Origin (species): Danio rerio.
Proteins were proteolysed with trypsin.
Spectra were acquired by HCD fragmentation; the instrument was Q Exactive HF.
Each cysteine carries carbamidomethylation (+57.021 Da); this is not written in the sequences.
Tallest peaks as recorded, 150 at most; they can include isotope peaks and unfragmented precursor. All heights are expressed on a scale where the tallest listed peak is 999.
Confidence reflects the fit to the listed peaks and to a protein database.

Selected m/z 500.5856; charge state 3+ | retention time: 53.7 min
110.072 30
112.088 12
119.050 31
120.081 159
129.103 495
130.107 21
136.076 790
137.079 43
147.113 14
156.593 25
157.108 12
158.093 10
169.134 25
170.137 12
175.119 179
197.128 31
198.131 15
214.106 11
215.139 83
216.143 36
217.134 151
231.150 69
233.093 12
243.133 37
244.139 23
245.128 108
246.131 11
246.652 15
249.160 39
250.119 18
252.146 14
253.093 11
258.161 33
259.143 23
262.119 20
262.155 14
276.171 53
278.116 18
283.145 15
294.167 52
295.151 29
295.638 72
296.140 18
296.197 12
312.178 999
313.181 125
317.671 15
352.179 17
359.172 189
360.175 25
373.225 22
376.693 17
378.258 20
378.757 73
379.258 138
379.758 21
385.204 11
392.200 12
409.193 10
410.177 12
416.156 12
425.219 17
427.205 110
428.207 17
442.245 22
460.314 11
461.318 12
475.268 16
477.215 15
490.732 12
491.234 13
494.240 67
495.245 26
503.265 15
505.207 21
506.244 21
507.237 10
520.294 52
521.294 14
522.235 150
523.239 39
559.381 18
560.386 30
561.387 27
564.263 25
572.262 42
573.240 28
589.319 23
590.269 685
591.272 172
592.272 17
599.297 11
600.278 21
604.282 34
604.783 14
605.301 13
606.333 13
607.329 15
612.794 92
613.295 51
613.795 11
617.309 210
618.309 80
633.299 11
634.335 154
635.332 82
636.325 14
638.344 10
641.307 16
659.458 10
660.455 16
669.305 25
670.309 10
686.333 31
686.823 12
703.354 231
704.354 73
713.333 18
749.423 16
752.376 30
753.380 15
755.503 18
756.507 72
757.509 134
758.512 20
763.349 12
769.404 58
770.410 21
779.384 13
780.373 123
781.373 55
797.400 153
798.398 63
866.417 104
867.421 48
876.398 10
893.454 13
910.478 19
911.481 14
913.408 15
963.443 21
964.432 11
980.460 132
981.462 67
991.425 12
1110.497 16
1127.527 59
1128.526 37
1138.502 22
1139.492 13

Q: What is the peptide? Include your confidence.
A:
- KFPFNYIYDHR (confidence 99%)

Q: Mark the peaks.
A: H immonium = 110.072 | R-NH3 immonium = 112.088 | F immonium = 120.081 | Y immonium = 136.076 | Y immonium M+1 = 137.079 | y2(2+) = 156.593 | y1-H2O = 157.108 | y1-NH3 = 158.093 | y1 = 175.119 | y3(2+) = 214.106 | FP-CO internal = 217.134 | FP internal = 245.128 | FP internal M+1 = 246.131 | NY-CO internal = 250.119 | DH internal = 253.093 | b2-H2O = 258.161 | b2-NH3 = 259.143 | FN internal = 262.119 | b2 = 276.171 | NY internal = 278.116 | y2-H2O = 294.167 | y2-NH3 = 295.151 | y4(2+) = 295.638 | y4(2+) M+1 = 296.140 | y2 = 312.178 | y2 M+1 = 313.181 | b5(2+) = 317.671 | y5(2+) = 352.179 | PFN internal = 359.172 | PFN internal M+1 = 360.175 | b3 = 373.225 | FPF internal = 392.200 | y3-H2O = 409.193 | y3-NH3 = 410.177 | YDH internal = 416.156 | y3 = 427.205 | y3 M+1 = 428.207 | y7(2+) = 490.732 | y7(2+) M+1 = 491.234 | b4-NH3 = 503.265 | FPFN internal = 506.244 | b4 = 520.294 | b4 M+1 = 521.294 | PFNY internal = 522.235 | PFNY internal M+1 = 523.239 | y8(2+) = 564.263 | y4-H2O = 572.262 | y4-NH3 = 573.240 | y4 = 590.269 | y4 M+1 = 591.272 | y4 M+2 = 592.272 | y9-NH3(2+) = 604.282 | y9-NH3(2+) M+1 = 604.783 | y9(2+) = 612.794 | y9(2+) M+1 = 613.295 | y9(2+) M+2 = 613.795 | b5-NH3 = 617.309 | b5-NH3 M+1 = 618.309 | b5 = 634.335 | y10(2+) = 686.333 | y5 = 703.354 | y5 M+1 = 704.354 | a6 = 769.404 | a6 M+1 = 770.410 | b6-H2O = 779.384 | b6-NH3 = 780.373 | b6-NH3 M+1 = 781.373 | b6 = 797.400 | b6 M+1 = 798.398 | y6 = 866.417 | y6 M+1 = 867.421 | b7-NH3 = 893.454 | b7 = 910.478 | b7 M+1 = 911.481 | y7 = 980.460 | y7 M+1 = 981.462 | y8-NH3 = 1110.497 | y8 = 1127.527 | y8 M+1 = 1128.526

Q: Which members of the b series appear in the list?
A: b2, b3, b4, b5, b6 and b7.

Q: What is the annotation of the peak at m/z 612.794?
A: The ion observed at m/z 612.794 is y9(2+). It represents the last 9 residues (PFNYIYDHR), charge 2+.